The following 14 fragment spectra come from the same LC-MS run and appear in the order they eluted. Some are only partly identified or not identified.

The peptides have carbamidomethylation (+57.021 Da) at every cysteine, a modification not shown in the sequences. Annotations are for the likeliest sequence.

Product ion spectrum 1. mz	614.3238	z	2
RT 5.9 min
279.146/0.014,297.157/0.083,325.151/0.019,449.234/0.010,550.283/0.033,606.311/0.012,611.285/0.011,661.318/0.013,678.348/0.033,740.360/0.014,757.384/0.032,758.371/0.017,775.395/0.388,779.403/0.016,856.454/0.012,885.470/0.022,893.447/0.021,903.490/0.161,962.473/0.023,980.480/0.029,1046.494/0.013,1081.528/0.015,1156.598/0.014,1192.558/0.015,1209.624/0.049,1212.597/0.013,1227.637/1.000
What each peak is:
449.234 → y4
550.283 → y5
775.395 → y7
903.490 → y8
1156.598 → y11
325.151 → b4
779.403 → b8
893.447 → b9
980.480 → b10
1081.528 → b11
757.384 → y7-H2O
758.371 → y7-NH3
962.473 → b10-H2O
297.157 → a4
1227.637 → prec
Leading candidate: AD(-h2o)GVKPQTNSTK
Match probability: 85%
Also possible: anything else [15%]

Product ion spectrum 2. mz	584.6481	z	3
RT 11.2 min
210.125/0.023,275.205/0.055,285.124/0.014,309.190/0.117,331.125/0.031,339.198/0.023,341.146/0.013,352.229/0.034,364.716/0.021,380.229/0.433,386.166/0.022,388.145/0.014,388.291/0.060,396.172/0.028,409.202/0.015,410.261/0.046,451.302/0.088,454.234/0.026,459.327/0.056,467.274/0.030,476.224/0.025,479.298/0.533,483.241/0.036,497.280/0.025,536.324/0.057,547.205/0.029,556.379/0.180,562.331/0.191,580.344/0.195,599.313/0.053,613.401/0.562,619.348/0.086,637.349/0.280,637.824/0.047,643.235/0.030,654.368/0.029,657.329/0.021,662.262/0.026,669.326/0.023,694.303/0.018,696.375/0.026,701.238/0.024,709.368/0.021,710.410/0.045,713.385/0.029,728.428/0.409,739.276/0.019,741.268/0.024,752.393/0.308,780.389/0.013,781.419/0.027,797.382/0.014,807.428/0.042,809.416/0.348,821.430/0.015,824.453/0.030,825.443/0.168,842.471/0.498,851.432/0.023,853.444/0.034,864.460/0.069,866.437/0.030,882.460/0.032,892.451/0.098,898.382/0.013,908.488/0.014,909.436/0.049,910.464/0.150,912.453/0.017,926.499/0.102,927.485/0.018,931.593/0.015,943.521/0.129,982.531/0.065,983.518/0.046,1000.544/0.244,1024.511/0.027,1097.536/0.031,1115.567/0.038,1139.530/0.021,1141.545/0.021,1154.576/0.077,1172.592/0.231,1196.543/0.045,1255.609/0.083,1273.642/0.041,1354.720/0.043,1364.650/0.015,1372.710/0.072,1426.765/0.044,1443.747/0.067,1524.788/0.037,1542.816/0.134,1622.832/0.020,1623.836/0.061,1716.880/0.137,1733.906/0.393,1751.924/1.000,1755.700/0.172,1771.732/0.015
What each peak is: none made
Leading candidate: unknown

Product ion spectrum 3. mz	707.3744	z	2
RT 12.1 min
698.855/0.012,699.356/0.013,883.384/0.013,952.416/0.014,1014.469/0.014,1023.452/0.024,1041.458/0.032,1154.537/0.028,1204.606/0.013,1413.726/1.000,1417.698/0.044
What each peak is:
883.384 → b9
1041.458 → b11
1154.537 → b12
952.416 → b10-H2O
1023.452 → b11-H2O
698.855 → prec-NH3(2+)
1413.726 → prec
699.356 → prec-NH3(2+)+i
Leading candidate: RD(-h2o)VAGDASESALLK
Match probability: 10%
Also possible: RDVAGD(-h2o)ASESALLK [10%]; RDVAGDAS(-h2o)ESALLK [5%]; anything else [75%]

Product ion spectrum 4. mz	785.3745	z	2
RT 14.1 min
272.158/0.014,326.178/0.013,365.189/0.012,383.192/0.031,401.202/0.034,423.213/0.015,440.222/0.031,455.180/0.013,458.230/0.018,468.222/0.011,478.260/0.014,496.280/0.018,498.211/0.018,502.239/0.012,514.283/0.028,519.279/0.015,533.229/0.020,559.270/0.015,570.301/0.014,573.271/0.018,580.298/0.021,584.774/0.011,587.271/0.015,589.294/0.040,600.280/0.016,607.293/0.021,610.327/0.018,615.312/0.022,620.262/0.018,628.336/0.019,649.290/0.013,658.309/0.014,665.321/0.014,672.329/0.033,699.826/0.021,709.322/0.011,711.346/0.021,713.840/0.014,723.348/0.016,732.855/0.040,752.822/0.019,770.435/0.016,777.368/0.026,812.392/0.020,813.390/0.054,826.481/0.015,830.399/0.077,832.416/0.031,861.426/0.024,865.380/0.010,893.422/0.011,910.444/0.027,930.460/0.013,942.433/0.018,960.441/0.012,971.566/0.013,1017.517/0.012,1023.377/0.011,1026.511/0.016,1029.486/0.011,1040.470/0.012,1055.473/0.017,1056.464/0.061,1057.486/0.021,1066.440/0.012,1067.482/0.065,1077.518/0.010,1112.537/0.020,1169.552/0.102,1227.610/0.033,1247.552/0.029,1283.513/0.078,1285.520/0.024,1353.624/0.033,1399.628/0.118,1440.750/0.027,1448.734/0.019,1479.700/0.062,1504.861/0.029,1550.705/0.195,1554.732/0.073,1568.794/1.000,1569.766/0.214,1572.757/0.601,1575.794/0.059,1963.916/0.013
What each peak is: none made
Leading candidate: unassigned

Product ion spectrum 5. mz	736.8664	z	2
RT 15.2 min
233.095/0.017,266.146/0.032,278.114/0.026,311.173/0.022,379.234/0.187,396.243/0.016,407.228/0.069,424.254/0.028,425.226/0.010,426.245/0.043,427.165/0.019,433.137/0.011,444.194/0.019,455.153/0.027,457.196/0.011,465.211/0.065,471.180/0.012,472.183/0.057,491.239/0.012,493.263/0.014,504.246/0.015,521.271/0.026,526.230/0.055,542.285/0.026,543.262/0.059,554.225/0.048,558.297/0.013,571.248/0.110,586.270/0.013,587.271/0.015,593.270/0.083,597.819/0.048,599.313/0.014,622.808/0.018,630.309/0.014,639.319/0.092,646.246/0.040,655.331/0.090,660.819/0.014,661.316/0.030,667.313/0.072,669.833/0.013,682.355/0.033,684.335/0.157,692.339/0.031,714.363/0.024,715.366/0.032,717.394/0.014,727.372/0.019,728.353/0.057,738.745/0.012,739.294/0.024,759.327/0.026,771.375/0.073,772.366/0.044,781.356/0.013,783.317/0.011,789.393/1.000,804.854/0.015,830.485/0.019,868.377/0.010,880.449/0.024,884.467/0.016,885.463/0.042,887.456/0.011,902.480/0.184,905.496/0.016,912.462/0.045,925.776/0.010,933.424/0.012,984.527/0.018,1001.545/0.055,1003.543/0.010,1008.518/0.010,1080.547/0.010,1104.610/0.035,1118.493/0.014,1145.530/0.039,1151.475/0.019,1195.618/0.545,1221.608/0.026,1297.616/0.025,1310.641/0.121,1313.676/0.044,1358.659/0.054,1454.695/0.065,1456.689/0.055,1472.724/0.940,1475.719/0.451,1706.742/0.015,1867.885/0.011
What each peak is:
465.211 → y4
593.270 → y5
692.339 → y6
789.393 → y7
902.480 → y8
1001.545 → y9
1195.618 → y11
655.331 → y12(2+)
278.114 → b2
472.183 → b4
571.248 → b5
684.335 → b6
880.449 → b8
1008.518 → b9
771.375 → y7-H2O
772.366 → y7-NH3
884.467 → y8-H2O
984.527 → y9-NH3
1080.547 → y10-H2O
455.153 → b4-NH3
554.225 → b5-NH3
667.313 → b6-NH3
728.353 → prec-NH3(2+)
1472.724 → prec
407.228 → internal PN(-nh3)VL
Leading candidate: YNPN(-nh3)VLPVQCTGK
Match probability: 70%
Also possible: anything else [30%]

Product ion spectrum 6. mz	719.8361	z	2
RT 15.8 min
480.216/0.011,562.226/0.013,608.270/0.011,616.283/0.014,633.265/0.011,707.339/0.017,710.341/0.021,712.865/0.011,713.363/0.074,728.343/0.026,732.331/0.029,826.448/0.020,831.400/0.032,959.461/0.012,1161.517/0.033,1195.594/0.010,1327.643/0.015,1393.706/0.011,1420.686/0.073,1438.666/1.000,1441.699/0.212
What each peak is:
480.216 → y4
608.270 → y5
707.339 → y6
562.226 → b4
633.265 → b5
732.331 → b6
831.400 → b7
959.461 → b8
1161.517 → b10
1438.666 → prec
Leading candidate: (fo)-RFDDAVVQSDMK
Match probability: 30%
Also possible: anything else [70%]

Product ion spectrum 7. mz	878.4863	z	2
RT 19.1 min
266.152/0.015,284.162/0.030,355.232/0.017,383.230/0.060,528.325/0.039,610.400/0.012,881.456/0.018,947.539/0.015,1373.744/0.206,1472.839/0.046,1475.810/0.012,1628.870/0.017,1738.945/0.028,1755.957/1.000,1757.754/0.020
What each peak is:
528.325 → y4
1373.744 → y12
284.162 → b3
383.230 → b4
881.456 → b9
266.152 → b3-H2O
355.232 → a4
1755.957 → prec
Leading candidate: PSVVPGCIAFSLPQRK
Match probability: 90%

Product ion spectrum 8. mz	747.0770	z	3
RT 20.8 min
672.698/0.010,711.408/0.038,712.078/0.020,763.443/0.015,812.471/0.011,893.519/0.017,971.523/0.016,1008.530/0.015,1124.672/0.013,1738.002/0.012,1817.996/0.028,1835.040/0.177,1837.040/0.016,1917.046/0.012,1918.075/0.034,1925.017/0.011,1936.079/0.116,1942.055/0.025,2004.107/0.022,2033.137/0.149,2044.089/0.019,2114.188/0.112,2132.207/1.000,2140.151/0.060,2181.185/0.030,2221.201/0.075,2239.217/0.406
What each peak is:
1942.055 → y17
971.523 → y17(2+)
2140.151 → y19
893.519 → b9
1008.530 → b10
1925.017 → y17-NH3
2239.217 → prec
Leading candidate: VPTPNVSVVDLTCRLEKP(ox)AK
Match probability: 30%
Also possible: anything else [70%]

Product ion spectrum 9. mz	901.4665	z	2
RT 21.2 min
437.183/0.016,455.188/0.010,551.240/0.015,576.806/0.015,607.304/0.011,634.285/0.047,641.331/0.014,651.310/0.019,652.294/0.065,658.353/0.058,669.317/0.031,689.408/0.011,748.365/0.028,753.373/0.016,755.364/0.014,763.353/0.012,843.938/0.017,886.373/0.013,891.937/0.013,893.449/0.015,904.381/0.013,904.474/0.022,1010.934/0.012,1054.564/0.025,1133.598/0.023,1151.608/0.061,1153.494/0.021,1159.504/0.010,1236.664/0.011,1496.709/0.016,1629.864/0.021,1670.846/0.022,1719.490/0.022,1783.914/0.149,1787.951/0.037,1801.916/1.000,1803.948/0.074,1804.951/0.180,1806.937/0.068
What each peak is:
658.353 → y5
1054.564 → y9
1151.608 → y10
1629.864 → y15
843.938 → y16(2+)
455.188 → b5
651.310 → b7
748.365 → b8
641.331 → y5-NH3
1133.598 → y10-H2O
437.183 → b5-H2O
551.240 → b6-NH3
634.285 → b7-NH3
1801.916 → prec
Leading candidate: DGPNALT(-h2o)PPPTTPEWVK
Match probability: 35%
Also possible: anything else [65%]

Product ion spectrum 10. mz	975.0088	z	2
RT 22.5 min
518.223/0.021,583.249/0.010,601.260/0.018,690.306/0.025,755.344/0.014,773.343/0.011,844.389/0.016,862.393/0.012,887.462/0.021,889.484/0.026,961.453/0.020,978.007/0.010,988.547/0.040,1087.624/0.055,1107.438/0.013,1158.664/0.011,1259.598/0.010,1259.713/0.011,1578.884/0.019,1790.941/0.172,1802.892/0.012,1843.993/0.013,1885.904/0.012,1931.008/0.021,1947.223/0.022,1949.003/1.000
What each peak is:
889.484 → y8
988.547 → y9
1087.624 → y10
1158.664 → y11
1259.713 → y12
1578.884 → y15
1790.941 → y17
518.223 → b5
690.306 → b7
862.393 → b9
961.453 → b10
1802.892 → b18
887.462 → y17-NH3(2+)
1843.993 → y18-H2O
601.260 → b6-H2O
773.343 → b8-H2O
844.389 → b9-H2O
1949.003 → prec
Leading candidate: SAPDFTATAVVD(-h2o)GAFKEIK
Match probability: 60%
Also possible: SAPDFTATAVVDGAFKE(-h2o)IK [20%]; anything else [20%]

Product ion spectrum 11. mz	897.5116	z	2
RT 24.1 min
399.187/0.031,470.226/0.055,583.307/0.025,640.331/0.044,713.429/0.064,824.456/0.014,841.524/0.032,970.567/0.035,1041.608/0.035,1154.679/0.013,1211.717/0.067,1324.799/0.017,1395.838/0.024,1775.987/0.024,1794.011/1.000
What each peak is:
713.429 → y6
841.524 → y7
970.567 → y8
1041.608 → y9
1154.679 → y10
1211.717 → y11
1324.799 → y12
1395.838 → y13
399.187 → b3
470.226 → b4
583.307 → b5
640.331 → b6
824.456 → b8
1794.011 → prec
Leading candidate: (fo)-QLEALGLAEKPQLVTR
Match probability: 90%

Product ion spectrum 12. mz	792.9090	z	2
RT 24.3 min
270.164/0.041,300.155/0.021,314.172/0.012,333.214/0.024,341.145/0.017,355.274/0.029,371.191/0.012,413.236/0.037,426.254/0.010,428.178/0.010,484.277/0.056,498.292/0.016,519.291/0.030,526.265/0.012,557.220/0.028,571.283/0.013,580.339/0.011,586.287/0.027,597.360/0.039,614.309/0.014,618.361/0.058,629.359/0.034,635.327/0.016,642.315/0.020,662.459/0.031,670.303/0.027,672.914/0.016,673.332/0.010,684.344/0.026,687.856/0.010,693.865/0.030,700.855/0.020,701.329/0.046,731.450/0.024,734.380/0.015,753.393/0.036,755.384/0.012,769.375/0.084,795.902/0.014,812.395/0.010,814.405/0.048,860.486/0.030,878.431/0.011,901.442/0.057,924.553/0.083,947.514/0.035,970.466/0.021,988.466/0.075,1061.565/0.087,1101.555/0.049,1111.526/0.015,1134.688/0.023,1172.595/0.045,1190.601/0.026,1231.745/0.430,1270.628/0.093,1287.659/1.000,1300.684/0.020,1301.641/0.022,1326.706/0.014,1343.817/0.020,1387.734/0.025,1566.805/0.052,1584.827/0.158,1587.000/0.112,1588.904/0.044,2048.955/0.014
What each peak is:
586.287 → y6
701.329 → y7
814.405 → y8
901.442 → y9
988.466 → y10
1101.555 → y11
1172.595 → y12
1301.641 → y13
700.855 → y14(2+)
413.236 → b4
484.277 → b5
597.360 → b6
970.466 → y10-H2O
642.315 → y13-H2O(2+)
1584.827 → prec
Leading candidate: LAVEALSSLDGD(-h2o)LSGR
Match probability: 45%
Also possible: LAVEALSSLDGDLS(-h2o)GR [35%]; LAVEALSSLD(-h2o)GDLSGR [10%]; anything else [10%]

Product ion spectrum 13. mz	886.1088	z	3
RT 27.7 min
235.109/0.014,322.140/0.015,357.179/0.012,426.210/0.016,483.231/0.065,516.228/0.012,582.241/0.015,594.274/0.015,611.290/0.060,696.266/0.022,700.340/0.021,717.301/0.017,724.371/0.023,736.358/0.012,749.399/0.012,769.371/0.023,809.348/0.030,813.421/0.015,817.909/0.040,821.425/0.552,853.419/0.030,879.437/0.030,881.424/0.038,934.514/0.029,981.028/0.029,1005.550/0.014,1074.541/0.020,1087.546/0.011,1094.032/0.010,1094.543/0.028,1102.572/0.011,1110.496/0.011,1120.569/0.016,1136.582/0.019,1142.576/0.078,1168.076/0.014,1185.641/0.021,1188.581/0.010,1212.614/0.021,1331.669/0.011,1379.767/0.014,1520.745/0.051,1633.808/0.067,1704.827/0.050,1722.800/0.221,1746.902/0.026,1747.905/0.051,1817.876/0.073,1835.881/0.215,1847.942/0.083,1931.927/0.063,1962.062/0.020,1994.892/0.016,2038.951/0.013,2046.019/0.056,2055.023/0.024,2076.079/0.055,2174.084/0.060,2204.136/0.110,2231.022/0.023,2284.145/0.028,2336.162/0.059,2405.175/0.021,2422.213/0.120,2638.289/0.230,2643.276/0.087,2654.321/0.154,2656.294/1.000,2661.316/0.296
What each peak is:
426.210 → y4
483.231 → y5
611.290 → y6
724.371 → y7
821.425 → y8
934.514 → y9
1005.550 → y10
1120.569 → y11
1520.745 → y14
1633.808 → y15
1746.902 → y16
1847.942 → y17
981.028 → y18(2+)
2076.079 → y19
2204.136 → y20
1102.572 → y20(2+)
1168.076 → y21(2+)
2422.213 → y22
235.109 → b2
322.140 → b3
696.266 → b6
809.348 → b7
1136.582 → b10
1722.800 → b15
1835.881 → b16
2046.019 → b18
2174.084 → b19
1087.546 → b19(2+)
2405.175 → y22-NH3
1817.876 → b16-H2O
2656.294 → prec
357.179 → internal QDL
1747.905 → y16+i
Leading candidate: SFSMQDLTLIRDEDALPLQGPD(-h2o)GR
Match probability: 85%
Also possible: anything else [15%]

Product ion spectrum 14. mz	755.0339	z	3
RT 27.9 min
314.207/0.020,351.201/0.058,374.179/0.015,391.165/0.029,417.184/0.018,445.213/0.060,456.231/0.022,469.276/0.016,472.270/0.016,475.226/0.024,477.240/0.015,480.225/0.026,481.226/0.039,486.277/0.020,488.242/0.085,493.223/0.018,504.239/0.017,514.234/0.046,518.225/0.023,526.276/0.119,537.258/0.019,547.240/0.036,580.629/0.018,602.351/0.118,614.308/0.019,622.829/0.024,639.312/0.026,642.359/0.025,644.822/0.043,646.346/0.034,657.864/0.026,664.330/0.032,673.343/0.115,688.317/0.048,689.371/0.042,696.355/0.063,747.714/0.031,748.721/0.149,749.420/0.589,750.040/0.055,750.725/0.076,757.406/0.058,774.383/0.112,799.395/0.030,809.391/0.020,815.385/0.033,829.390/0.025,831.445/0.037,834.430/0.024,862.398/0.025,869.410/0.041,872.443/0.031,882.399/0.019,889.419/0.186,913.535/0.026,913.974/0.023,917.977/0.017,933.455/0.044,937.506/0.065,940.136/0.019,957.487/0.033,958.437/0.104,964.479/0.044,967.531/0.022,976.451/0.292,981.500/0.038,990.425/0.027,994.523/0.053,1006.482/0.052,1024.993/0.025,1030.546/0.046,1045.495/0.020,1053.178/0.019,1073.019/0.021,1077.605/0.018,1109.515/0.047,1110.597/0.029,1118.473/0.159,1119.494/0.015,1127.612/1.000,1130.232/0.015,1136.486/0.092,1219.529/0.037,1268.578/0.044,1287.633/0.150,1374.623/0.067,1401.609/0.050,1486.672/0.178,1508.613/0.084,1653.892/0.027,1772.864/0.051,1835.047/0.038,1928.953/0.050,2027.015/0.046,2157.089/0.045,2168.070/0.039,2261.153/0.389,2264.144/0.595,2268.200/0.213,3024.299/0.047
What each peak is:
602.351 → y5
749.420 → y6
1030.546 → y9
1127.612 → y10
1287.633 → y11
869.410 → y15(2+)
526.276 → b5
673.343 → b6
774.383 → b7
889.419 → b8
445.213 → b8(2+)
976.451 → b9
1136.486 → b10
1401.609 → b13
1110.597 → y10-NH3
958.437 → b9-H2O
1118.473 → b10-H2O
Leading candidate: AAHVFFTDSCPD(-h2o)ALFNELVK
Match probability: 85%
Also possible: anything else [15%]

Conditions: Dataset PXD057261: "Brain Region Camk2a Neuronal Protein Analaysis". Organism: Mus musculus. Recorded for this sample: extract: BONCAT-labelled protein enrichment (DBCO beads). The protein sample was treated with trypsin for digestion. Mass spectrometer: timsTOF Pro.